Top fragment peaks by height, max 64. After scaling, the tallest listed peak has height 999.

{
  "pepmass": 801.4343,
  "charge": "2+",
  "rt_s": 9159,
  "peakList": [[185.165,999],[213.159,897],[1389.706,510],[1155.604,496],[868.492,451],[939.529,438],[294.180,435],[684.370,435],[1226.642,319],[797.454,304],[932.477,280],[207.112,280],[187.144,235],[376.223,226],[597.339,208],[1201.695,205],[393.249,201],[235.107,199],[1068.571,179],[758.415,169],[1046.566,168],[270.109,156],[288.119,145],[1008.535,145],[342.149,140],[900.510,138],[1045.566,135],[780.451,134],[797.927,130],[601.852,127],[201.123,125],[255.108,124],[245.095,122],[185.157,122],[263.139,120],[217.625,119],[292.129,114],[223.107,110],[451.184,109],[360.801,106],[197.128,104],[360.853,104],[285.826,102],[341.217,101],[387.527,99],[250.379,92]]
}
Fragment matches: {"185.17": "a2", "201.12": "int LS", "207.11": "int YA-CO", "213.16": "b2", "235.11": "int YA", "263.14": "int VY", "270.11": "int ASE-H2O", "288.12": "int ASE", "292.13": "int SGF", "294.18": "y2", "376.22": "b3", "393.25": "y3", "451.18": "int YASE", "597.34": "y5", "684.37": "y6", "797.45": "y7", "868.49": "y8", "939.53": "y9", "1068.57": "y10", "1155.60": "y11", "1226.64": "y12", "1389.71": "y13"}
Best hit: IVYASEAALSGFVFK
Confidence: very strong
Other contenders: none close
PTMs: none
Monoisotopic mass: 1600.8501 Da
Error: +2.5 ppm
Bond coverage: 11 of 14
From protein: Peptide chain release factor 3 (prfC, Q8KE72)
Position in protein: 285-299
Order taken from the database: I1-V2, G11-F12, F14-K15

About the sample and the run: organism=Chlorobaculum tepidum TLS. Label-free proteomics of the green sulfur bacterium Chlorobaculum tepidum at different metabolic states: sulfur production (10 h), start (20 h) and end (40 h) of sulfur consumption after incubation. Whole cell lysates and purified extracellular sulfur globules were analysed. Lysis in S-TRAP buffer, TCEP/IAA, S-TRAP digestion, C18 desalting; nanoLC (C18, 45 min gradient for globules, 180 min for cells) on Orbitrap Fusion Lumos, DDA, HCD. Experimental condition: material: whole cell lysate; time: 40 hours post incubation. Proteolytic enzyme: trypsin. For these spectra the fragmentation method was HCD.